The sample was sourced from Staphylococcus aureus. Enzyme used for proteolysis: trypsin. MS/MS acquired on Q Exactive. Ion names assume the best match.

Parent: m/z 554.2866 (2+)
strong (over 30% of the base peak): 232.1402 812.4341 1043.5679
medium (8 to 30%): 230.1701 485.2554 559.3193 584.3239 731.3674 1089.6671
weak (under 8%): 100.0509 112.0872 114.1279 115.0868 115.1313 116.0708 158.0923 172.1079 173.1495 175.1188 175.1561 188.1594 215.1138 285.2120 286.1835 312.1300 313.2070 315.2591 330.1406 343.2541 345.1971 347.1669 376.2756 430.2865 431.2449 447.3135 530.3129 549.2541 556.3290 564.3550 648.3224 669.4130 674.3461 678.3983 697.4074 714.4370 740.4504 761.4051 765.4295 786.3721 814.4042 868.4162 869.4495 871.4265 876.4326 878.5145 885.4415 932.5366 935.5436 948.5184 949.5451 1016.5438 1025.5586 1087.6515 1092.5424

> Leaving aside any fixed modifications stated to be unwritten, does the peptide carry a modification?
Yes; a TMT 6/10/11-plex tag on the N-terminus and oxidation on M1.

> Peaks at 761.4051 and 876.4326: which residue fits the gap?
Gap 115.0275: aspartate (D), residue mass 115.0269.

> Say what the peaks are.
y1 175.1188, y2 232.1402, y3 347.1669, y5 559.3193, y6 674.3461, y7 731.3674, b3 549.2541, b4 648.3224, b5 761.4051, b6 876.4326, y1-NH3 158.0923, y2-NH3 215.1138, y3-NH3 330.1406, b3-CH4SO 485.2554, b4-CH4SO 584.3239, b5-CH4SO 697.4074, b6-CH4SO 812.4341, imm R-NH3 112.0872, whole tag 230.1701

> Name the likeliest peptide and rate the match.
1) (+229.16)-M(+15.99)GDVIDGR [99%]

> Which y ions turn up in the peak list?
y1, y2, y3, y5, y6 and y7.

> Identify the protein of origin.
Superantigen-like protein 11 (sl11, A8E1U5), residues 180 to 187 (other genes whose proteins hold it: 9).

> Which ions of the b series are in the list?
b3, b4, b5 and b6.

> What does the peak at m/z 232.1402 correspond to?
At m/z 232.1402: y2, corresponding to the last 2 residues (GR), charge 1+.